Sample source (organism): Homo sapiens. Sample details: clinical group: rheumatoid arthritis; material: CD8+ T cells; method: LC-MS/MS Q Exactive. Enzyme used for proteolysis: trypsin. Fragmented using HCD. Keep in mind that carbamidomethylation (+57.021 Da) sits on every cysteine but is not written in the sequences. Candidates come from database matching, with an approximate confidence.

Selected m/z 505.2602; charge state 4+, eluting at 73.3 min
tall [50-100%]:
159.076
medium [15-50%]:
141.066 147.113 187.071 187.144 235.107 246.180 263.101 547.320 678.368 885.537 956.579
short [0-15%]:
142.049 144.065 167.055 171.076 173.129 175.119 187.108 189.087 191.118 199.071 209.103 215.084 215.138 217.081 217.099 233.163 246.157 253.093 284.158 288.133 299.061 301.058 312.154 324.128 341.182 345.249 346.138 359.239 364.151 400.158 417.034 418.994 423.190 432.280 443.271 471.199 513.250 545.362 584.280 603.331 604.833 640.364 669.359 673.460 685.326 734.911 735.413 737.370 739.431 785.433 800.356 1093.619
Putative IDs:
1. DAFDTLFDHAPDKLSVVK - 0.99
Formula: C92H140N22O29
Monoisotopic mass: 2017.0157 Da
Source protein: Beta-parvin (PARVB, Q9HBI1)
Taxon: Homo sapiens
Residues whose order the peaks leave open: D1-A2, F3-D4, P11-D12
Labelled peaks: 147.113 y1, 159.076 a2, 173.129 y3++, 187.071 b2, 187.108 internal-SV, 187.144 internal-TL-CO, 189.087 internal-DT-CO, 199.071 internal-DT-H2O, 209.103 internal-HA, 215.138 internal-TL, 217.081 internal-DT, 235.107 internal-FD-CO, 246.180 y2, 253.093 internal-DH, 263.101 internal-FD, 324.128 internal-DHA, 341.182 internal-PDK, 345.249 y3, 346.138 internal-FDT-H2O, 364.151 internal-FDT, 400.158 internal-FDH, 432.280 y4, 443.271 y8++, 471.199 internal-FDHA, 545.362 y5, 547.320 y10++, 604.833 y11++, 640.364 internal-PDKLSV, 669.359 y12-H2O++, 673.460 y6, 678.368 y12++, 734.911 y13++, 735.413 y13++ isotope, 785.433 y14++, 885.537 y8, 956.579 y9